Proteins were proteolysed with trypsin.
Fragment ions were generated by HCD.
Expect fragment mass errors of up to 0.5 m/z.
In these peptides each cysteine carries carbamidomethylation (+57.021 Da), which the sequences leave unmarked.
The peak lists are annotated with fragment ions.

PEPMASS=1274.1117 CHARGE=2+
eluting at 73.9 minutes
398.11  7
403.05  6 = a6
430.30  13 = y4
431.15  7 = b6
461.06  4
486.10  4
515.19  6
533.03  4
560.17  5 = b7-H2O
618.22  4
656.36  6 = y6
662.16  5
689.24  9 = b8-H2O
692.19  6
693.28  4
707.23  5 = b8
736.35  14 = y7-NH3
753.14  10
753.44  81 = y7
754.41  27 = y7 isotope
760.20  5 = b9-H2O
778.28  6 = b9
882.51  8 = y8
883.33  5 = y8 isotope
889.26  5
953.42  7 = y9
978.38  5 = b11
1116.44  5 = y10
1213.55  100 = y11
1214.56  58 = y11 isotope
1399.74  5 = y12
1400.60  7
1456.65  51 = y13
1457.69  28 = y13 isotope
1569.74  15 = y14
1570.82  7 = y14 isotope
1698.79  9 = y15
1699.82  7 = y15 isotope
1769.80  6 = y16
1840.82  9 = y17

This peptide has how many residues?
25 residues long.

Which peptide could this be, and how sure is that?
AAGSSGFEAAEIGWPYAEPPEALAR (0.99)

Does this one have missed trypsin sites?
Zero.